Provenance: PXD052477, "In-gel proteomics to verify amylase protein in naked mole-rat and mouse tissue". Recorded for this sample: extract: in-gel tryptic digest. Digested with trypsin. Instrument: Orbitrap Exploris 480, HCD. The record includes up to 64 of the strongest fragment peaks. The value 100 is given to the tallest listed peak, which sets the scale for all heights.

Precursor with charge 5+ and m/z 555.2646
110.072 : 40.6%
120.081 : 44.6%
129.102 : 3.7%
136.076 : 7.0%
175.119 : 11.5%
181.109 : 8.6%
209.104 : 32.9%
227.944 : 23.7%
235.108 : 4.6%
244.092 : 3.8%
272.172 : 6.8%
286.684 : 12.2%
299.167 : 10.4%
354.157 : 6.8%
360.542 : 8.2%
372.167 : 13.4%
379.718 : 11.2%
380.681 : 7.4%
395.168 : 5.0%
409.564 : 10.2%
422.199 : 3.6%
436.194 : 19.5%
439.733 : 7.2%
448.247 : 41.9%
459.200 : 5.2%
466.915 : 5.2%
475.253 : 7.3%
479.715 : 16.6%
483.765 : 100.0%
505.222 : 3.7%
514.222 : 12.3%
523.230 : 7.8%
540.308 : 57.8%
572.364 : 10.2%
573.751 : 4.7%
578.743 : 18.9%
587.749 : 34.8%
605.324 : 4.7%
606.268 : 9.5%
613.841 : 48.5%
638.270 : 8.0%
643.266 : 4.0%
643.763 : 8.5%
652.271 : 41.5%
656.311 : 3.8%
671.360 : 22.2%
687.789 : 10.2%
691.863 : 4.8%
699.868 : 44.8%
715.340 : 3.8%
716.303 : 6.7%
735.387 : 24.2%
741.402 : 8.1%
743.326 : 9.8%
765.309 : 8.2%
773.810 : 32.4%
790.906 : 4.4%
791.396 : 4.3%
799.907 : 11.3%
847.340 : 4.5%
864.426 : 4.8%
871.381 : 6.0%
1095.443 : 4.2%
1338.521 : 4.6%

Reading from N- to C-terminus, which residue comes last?
R = arginine.

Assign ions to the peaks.
ion	m/z
imm. H	110.072
imm. F	120.081
imm. Y	136.076
y1	175.119
a2	181.109
b2	209.104
int AY	235.108
int AGD	244.092
y4++	286.684
y7+++	299.167
b3-H2O	354.157
y9+++	360.542
b3	372.167
y6++	379.718
int AHAD	395.168
y10+++	409.564
b7++	436.194
y7-NH3++	439.733
y7++	448.247
b4	459.200
y12+++	466.915
y8-NH3++	475.253
b8++	479.715
y8++	483.765
b9-H2O++	514.222
b9++	523.230
y9++	540.308
y4	572.364
b10-H2O++	578.743
b10++	587.749
y10-NH3++	605.324
b5	606.268
y10++	613.841
b11-H2O++	643.266
b11-NH3++	643.763
b11++	652.271
y11++	671.360
b12++	687.789
y12++	699.868
b13++	716.303
y13++	735.387
y6-NH3	741.402
b6	743.326
b14-NH3++	765.309
b14++	773.810
y14-H2O++	790.906
y14-NH3++	791.396
y14++	799.907
b15++	847.340
y15++	864.426
b7	871.381

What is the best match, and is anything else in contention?
- HAYSFHQSSEEAGDFLAHADLQRR: 99%